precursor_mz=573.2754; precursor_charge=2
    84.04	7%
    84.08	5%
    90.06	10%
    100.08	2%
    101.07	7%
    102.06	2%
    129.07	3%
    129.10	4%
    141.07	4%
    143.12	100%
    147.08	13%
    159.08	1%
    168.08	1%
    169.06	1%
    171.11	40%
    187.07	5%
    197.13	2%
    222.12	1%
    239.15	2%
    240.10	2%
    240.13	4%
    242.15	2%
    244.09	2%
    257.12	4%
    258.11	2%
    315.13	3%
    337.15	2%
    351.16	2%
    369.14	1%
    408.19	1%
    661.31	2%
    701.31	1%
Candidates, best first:
- AVADQKEEQGA	99%
Formula: C46H76N14O20 | Calculated monoisotopic mass: 1144.5360 Da | Error: +0.2 ppm | Backbone bonds with an ion: 5 of 10 | Protein: Large ribosomal subunit protein uL10 (rplJ, A0A0B6ANX8) | Species: Priestia megaterium | Measured neutral mass: 1144.536 Da
Fragment assignments:
84.04,imm E-H2O
84.08,imm K-NH3
90.06,y1
101.07,imm Q
102.06,imm E
129.07,y2-H2O
143.12,a2
147.08,y2
159.08,internal AD-CO
171.11,b2
187.07,internal AD
242.15,b3
244.09,internal DQ
257.12,y3-H2O
258.11,y3-NH3
315.13,internal ADQ
661.31,y6

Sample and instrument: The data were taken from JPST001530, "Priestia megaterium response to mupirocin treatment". Origin (species): Priestia megaterium NBRC 15308 = ATCC 14581. Conditions of this sample: strain: NBRC 15308 (ATCC 14581). For digestion, trypsin was used. The data come from Q Exactive.